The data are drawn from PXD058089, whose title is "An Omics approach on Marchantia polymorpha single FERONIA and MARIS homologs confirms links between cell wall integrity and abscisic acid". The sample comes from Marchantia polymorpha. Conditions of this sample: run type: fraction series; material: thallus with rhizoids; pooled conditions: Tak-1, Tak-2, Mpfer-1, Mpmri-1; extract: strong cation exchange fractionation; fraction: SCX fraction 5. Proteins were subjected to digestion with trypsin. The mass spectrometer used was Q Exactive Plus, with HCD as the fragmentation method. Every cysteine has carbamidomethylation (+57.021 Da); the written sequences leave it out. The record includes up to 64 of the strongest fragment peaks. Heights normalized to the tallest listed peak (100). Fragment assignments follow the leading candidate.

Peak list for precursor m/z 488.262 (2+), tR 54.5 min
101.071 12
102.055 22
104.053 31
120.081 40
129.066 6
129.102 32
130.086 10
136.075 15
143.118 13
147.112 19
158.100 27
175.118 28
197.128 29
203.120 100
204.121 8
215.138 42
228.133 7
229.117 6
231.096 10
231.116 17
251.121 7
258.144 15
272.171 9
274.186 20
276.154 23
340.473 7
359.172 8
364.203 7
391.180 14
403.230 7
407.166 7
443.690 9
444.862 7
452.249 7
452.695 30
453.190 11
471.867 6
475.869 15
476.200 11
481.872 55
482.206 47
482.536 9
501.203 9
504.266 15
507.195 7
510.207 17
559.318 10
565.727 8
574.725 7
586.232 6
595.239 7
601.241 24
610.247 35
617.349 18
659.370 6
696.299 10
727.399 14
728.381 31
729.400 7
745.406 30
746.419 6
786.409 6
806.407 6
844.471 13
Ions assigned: 101.071 imm Q, 102.055 imm E, 104.053 imm M, 129.102 y1-H2O, 130.086 y1-NH3, 147.112 y1, 203.120 a2, 204.121 a2 M+1, 231.116 b2, 258.144 y2-H2O, 276.154 y2, 359.172 b3, 364.203 y6-H2O²⁺, 391.180 y3, 504.266 y4, 617.349 y5, 727.399 y6-H2O, 728.381 y6-NH3, 745.406 y6, 844.471 y7
Proposed sequence: MVQLLDEK [very high, 99%]
Intensity explained: 40%
Protein: Clathrin adaptor alpha/beta/gamma-adaptin appendage Ig-like subdomain domain-containing protein (AXG93_4102s1020, A0A176VW45)
Location: 249-256
Taxon: Marchantia polymorpha
Observed mass: 974.509 Da
Order taken from the database: none